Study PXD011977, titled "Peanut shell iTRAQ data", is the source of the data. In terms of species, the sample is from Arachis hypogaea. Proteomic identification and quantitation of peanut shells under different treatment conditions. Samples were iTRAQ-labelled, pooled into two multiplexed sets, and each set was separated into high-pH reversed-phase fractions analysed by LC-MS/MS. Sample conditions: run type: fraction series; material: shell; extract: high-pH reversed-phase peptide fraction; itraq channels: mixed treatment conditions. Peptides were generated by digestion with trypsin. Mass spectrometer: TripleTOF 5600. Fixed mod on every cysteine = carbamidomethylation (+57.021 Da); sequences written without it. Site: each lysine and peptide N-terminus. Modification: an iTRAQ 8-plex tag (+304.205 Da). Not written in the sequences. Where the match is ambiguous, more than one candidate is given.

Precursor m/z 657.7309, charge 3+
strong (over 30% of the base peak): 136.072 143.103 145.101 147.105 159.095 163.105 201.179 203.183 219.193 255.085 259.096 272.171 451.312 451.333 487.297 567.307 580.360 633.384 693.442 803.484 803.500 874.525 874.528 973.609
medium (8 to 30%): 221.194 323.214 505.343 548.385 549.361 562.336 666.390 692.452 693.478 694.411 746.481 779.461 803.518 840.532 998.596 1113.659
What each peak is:
ion	m/z
y1+	451.312
y2+	580.360
y3+	693.442
y6+	998.596
b3+	633.384
b4+	746.481
b5+	803.500
b6+	874.528
b7+	973.609
b9-H2O+	1113.659
ID: SLQLGAVASFLEK
How sure: 99%
Modifications: only the fixed ones
Molecular formula: C76[13C]14H151N21[15N]2O25
Calculated monoisotopic mass: 1970.1662 Da
Mass error: +2.4 ppm
Bond coverage: 8 of 12
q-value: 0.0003
Protein match: RNA helicase (Ahy_A02g005704, A0A445E7Q7)
Residues: 705-717
Organism: Arachis hypogaea
Measured neutral mass: 1970.171 Da